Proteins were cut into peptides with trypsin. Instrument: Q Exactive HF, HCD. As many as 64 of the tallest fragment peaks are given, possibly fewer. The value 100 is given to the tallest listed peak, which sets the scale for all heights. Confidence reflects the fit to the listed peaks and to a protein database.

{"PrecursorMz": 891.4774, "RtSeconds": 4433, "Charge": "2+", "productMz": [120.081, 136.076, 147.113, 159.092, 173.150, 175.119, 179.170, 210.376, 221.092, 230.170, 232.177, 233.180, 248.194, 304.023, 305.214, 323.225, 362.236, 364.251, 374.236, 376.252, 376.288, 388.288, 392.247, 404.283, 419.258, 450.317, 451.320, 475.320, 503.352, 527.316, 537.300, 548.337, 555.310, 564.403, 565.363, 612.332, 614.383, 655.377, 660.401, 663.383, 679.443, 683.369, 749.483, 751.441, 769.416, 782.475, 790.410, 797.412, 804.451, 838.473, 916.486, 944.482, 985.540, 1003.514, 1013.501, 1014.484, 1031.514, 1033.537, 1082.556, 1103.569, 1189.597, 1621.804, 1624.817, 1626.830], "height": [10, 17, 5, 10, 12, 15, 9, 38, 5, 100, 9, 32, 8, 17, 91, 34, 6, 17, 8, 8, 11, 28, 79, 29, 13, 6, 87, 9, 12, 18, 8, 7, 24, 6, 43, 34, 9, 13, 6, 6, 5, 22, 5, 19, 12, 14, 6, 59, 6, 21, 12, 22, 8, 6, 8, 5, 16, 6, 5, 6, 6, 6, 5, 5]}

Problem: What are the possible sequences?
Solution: (+304.21)-SYGANFSWNK(+304.21), probability 99%

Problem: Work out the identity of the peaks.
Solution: 305.214 -> intact tag | 451.320 -> y1 | 392.247 -> b1 | 797.412 -> b5 | 565.363 -> y2 | 612.332 -> b3 | 555.310 -> b2 | 683.369 -> b4 | 944.482 -> b6 | 838.473 -> y4 | 751.441 -> y3 | 527.316 -> a2 | 136.076 -> immonium Y | 364.251 -> a1 | 1031.514 -> b7 | 655.377 -> a4 | 916.486 -> a6 | 769.416 -> a5 | 159.092 -> immonium W | 120.081 -> immonium F | 537.300 -> b2-H2O | 985.540 -> y5 | 1013.501 -> b7-H2O | 548.337 -> y2-NH3 | 1003.514 -> a7 | 221.092 -> YG internal | 1082.556 -> y6-NH3 | 1014.484 -> b7-NH3